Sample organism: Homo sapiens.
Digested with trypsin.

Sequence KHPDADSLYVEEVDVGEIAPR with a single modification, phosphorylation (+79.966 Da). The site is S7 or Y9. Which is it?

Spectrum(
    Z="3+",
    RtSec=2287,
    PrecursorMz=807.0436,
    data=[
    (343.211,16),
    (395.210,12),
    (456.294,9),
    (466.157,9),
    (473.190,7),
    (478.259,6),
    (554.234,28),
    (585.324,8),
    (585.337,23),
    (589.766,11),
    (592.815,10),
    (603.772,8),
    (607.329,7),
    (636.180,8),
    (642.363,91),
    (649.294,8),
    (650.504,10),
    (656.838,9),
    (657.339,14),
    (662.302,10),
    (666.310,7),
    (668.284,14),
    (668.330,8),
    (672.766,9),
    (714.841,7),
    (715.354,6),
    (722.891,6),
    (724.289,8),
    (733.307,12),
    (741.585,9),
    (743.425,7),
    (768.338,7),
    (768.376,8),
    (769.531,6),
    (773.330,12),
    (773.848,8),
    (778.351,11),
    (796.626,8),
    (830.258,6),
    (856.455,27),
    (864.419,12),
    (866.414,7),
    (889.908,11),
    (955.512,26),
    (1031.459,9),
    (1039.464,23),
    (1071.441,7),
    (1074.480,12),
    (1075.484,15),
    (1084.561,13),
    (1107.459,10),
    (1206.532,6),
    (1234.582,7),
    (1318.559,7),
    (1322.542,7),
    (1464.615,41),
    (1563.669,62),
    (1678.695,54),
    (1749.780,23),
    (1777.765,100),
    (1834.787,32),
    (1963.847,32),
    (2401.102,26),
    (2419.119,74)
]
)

Localization to Y9 is in line with y13++ at 778.351 and b8 at 864.419; localization to S7 is not. The modified site is Y9, giving KHPDADSLY[Phospho]VEEVDVGEIAPR.

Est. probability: 99%
Explained peaks:
- y3, 343.211
- y4, 456.294
- internal EEVD, 473.190
- y9++, 478.259
- b9++, 554.234
- y5, 585.337
- b10++, 603.772
- y6, 642.363
- y12++, 656.838
- y12++ M+1, 657.339
- b11++, 668.284
- b12-NH3++, 724.289
- b13-H2O++, 773.330
- y13++, 778.351
- y8, 856.455
- b8, 864.419
- y9, 955.512
- b19++, 1074.480
- y10, 1084.561
- b9, 1107.459
- b10, 1206.532
- b11-NH3, 1318.559
- b12, 1464.615
- b13, 1563.669
- b14, 1678.695
- a15, 1749.780
- b15, 1777.765
- b16, 1834.787
- b17, 1963.847
- precursor, 2419.119